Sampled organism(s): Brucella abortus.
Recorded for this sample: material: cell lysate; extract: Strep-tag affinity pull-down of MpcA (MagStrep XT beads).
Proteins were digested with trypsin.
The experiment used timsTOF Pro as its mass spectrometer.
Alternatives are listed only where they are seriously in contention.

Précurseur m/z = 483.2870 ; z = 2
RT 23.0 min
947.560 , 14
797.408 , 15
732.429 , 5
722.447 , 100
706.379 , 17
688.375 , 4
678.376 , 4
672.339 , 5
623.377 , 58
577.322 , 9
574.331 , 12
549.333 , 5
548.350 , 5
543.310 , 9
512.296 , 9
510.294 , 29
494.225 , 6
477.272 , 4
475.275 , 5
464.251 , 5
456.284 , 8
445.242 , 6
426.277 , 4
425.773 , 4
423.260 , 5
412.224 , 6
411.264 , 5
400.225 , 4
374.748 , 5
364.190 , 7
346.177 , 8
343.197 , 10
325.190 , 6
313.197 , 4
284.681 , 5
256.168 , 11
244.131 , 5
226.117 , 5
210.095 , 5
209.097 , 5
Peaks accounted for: y3 423.26 | y4 510.29 | y5 623.38 | y6 722.45 | y7^2+ 425.77 | b2 244.13 | b3 343.20 | b4 456.28 | b5 543.31 | b6 706.38 | b2-H2O 226.12 | b3-H2O 325.19 | b6-H2O 688.38 | int(LSY-H2O) 346.18 | int(LSY) 364.19 | int(LSYI) 477.27 | y7^2+ M+1 426.28
Interpretation: DKVLSYIK (0.99)
Modifications: none
Theoretical neutral mass: 964.5593 Da
Precursor mass error: +0.1 ppm
Bonds covered: 6 of 7
From protein: Betaine aldehyde dehydrogenase (betB, Q57EI0)
Species: Brucella abortus
Observed mass: 964.559 Da